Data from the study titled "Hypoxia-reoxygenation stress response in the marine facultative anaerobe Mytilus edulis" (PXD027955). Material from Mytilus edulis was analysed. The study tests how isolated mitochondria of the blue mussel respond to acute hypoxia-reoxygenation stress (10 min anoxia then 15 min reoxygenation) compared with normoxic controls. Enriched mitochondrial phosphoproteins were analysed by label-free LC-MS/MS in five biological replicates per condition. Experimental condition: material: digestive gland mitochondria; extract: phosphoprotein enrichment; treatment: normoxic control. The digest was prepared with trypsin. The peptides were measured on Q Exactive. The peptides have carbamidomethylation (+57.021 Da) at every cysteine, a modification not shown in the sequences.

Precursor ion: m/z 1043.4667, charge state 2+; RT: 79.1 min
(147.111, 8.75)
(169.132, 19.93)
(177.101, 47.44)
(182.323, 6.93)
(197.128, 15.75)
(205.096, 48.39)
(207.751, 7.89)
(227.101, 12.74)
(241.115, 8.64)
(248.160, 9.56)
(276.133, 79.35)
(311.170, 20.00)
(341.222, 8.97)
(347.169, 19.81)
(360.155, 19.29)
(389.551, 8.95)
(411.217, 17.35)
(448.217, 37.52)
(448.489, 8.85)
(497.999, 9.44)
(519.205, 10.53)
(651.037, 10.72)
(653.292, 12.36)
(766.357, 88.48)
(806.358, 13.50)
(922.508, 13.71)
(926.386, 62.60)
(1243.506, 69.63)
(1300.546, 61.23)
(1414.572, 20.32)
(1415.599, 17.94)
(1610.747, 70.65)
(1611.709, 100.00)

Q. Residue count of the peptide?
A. Number of residues: 19.

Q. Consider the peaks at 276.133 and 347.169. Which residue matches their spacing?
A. The match is alanine (A): gap 71.036, residue mass 71.037.

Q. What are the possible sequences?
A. GFAAEPVNGPGYCPEEYTK (0.99)

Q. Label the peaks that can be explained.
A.
  766.357 y6
  276.133 b3
  1243.506 y10
  926.386 y7
  1300.546 y11
  205.096 b2
  177.101 a2
  1414.572 y12
  311.170 internal PVN
  169.132 internal PV-CO
  347.169 b4
  411.217 y3
  197.128 internal PV
  227.101 internal EP
  519.205 internal PEEY
  248.160 y2
  147.111 y1

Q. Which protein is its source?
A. Beta-hexosaminidase (MEDL_60357, A0A8S3UT24), residues 512 to 530.

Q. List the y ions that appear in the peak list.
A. y1, y2, y3, y6, y7, y10, y11 and y12.

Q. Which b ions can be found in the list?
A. b2, b3 and b4.

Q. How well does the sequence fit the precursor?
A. The m/z should be 1043.4648 in theory, so the error is +1.9 ppm.